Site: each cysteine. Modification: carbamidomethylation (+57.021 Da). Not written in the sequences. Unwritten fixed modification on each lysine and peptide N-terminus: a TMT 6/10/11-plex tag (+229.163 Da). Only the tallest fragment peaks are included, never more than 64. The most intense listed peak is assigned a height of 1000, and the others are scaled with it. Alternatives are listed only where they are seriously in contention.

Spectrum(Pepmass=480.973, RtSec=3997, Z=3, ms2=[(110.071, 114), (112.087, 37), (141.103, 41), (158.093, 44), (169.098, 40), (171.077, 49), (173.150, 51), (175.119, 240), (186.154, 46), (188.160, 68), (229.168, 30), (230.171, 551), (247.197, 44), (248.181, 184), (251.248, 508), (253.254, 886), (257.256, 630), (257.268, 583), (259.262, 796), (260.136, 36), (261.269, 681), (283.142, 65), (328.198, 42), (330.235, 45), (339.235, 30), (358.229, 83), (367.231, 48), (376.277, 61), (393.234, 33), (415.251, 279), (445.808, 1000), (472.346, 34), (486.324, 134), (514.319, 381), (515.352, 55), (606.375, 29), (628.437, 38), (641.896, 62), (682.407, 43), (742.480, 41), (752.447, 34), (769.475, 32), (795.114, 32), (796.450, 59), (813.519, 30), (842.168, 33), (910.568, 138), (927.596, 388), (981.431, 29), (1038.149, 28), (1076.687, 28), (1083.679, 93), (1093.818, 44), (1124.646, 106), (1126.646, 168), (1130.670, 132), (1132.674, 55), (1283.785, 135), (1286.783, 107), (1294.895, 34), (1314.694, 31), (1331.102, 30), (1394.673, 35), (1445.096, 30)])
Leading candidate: QGVPANLKR
ID confidence: 90%
Runners-up: none found
Elemental formula: C58[13C]8H115N17[15N]2O16; Calculated monoisotopic mass: 1439.8978 Da; Intensity explained: 27%; Bonds covered: 6 of 8; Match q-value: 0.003; Source protein: CD109 antigen (MGAL_10B009140, A0A8B6GYA0); Location: 1470-1478; Organism: Mytilus galloprovincialis; Neutral mass: 1439.897 Da
Peak assignments: 175.12 y1+; 927.60 y6+; 1083.68 y8+; 358.23 b1+; 415.25 b2+; 514.32 b3+; 682.41 b5+; 796.45 b6+; 158.09 y1-NH3+; 515.35 y2-NH3+; 628.44 y3-NH3+; 742.48 y4-NH3+; 813.52 y5-NH3+; 910.57 y6-NH3+; 330.24 a1+; 486.32 a3+; 283.14 int(PAN); 112.09 immonium R-NH3; 230.17 whole tag

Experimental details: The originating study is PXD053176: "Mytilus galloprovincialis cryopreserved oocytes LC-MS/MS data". organism=Mytilus galloprovincialis. Sample conditions: material: oocytes; multiplexed conditions: seawater control, DMSO 1.5 M, ethylene glycol 1.5 M, each cryoprotectant with flash freezing or monitored slow freezing; fraction: 7. Proteolysis: trypsin. Instrument used: LTQ Orbitrap Elite.